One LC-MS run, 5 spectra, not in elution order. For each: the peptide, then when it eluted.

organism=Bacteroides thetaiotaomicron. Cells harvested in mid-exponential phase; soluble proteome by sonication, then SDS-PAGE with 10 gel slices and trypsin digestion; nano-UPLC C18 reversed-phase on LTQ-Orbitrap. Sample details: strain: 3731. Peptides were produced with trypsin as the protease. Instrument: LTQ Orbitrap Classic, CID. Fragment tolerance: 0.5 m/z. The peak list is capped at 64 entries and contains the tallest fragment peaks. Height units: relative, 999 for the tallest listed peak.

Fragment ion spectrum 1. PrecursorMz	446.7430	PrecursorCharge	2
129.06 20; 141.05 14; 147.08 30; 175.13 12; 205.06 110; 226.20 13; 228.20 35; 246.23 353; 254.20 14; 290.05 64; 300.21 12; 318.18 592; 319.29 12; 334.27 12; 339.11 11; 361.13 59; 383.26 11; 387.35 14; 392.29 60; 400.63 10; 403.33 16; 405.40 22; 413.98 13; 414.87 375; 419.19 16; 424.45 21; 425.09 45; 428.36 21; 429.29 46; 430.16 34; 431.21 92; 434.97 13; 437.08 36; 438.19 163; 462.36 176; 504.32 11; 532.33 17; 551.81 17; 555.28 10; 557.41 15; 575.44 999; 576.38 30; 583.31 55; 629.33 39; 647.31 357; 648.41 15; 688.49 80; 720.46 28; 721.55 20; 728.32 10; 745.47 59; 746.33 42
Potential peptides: {"M(ox)GIITDVK": "99%"}
Fragment annotation:
mz,ion
575.44,y5
318.18,b3
647.31,b6
246.23,y2
462.36,y4
205.06,b2
431.21,b4
688.49,y6
290.05,a3
361.13,y3
745.47,y7
629.33,b6-H2O
228.20,y2-H2O
147.08,y1
576.38,y5 13C
648.41,b6 13C
Elution time: 31.0 minutes

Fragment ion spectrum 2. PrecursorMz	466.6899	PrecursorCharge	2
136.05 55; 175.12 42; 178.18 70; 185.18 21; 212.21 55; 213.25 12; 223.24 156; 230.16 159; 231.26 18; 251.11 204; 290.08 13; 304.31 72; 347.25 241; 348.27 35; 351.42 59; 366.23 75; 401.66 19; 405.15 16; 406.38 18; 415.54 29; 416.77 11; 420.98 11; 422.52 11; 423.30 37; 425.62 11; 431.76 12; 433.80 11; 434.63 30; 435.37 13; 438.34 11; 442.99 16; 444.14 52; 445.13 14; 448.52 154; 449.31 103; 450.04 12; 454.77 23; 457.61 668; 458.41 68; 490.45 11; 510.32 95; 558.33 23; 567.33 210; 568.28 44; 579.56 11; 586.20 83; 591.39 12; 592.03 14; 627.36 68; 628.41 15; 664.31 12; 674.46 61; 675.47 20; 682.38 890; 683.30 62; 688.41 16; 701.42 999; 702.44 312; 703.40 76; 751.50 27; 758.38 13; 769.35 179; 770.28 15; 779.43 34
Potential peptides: {"YSDGYGDR": "99%"}
Fragment annotation:
mz,ion
682.38,y6
457.61,p-H2O++
347.25,y3
567.33,y5
251.11,b2
769.35,y7
223.24,a2
510.32,y4
586.20,b5
366.23,b3
683.30,y6 13C
175.12,y1
423.30,b4
751.50,y7-H2O
558.33,a5
770.28,y7 13C
Elution time: 15.1 minutes

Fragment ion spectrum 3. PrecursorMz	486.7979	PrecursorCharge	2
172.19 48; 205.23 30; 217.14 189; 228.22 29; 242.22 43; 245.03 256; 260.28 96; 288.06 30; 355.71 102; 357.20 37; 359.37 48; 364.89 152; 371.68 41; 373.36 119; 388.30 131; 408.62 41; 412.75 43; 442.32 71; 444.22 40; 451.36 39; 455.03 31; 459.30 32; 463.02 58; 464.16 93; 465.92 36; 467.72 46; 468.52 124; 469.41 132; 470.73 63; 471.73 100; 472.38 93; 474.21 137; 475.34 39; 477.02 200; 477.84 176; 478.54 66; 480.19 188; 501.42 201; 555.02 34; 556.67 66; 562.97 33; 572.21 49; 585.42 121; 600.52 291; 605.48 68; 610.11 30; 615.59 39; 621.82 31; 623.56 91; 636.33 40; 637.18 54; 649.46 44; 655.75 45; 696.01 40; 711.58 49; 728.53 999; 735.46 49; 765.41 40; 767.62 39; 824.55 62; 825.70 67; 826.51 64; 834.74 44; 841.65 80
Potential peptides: {"MIQVIQLK": "99%"}
Fragment annotation:
mz,ion
728.53,y6
600.52,y5
501.42,y4
217.14,a2
364.89,y6++
388.30,y3
585.42,b5
373.36,b3
260.28,y2
472.38,b4
841.65,y7
824.55,y7-NH3
711.58,y6-NH3
242.22,y2-H2O
Elution time: 51.3 minutes

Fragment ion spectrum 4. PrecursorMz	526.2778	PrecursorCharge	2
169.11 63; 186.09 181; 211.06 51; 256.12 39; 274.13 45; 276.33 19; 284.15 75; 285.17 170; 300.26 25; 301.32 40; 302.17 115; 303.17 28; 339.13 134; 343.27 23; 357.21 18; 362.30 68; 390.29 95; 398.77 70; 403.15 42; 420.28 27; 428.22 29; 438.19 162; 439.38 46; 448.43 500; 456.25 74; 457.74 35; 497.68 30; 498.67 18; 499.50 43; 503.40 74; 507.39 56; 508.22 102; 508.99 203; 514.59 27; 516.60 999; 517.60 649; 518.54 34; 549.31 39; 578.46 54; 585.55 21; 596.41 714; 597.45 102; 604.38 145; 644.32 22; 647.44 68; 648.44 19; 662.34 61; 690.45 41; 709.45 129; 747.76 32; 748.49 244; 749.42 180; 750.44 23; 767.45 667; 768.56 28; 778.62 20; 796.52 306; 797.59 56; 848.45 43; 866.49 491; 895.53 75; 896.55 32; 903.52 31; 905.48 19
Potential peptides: {"GQVYTLNEK": "90%"}
Fragment annotation:
mz,ion
767.45,y6
448.43,b4
866.49,y7
748.49,a7
186.09,b2
285.17,b3
604.38,y5
390.29,y3
503.40,y4
169.11,b2-NH3
662.34,b6
848.45,y7-H2O
549.31,b5
768.56,y6 13C
420.28,a4
644.32,b6-H2O
905.48,b8
Elution time: 28.5 minutes

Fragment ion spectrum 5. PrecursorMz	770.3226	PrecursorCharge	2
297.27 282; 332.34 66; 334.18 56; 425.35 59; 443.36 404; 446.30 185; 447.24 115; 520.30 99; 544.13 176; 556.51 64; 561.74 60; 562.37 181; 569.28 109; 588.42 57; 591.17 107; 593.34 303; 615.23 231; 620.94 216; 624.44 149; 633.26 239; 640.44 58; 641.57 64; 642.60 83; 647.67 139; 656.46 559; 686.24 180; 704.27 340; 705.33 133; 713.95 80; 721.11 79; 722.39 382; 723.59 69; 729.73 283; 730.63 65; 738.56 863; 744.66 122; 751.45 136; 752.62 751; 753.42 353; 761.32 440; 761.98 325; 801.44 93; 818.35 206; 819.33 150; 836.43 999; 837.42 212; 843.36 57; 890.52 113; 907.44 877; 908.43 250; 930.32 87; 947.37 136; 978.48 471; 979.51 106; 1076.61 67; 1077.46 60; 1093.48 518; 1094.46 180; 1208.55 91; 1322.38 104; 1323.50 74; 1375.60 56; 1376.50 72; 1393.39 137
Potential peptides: {"IDAM(ox)DAANEM(ox)NNAK": "99%"}
Fragment annotation:
mz,ion
836.43,y7
907.44,y8
656.46,y12++
1093.48,y10
978.48,y9
761.32,p-H2O++
722.39,y6
704.27,b7
593.34,y5
908.43,y8 13C
633.26,b6
615.23,b6-H2O
620.94,y11++
837.42,y7 13C
818.35,b8
446.30,y4
562.37,b5
686.24,b7-H2O
544.13,b5-H2O
947.37,b9
447.24,b4
979.51,y9 13C
801.44,b8-NH3
1208.55,b11
930.32,b9-NH3
713.95,y13++
1376.50,b13-NH3
723.59,y6 13C
332.34,y3
1375.60,b13-H2O
Elution time: 23.1 minutes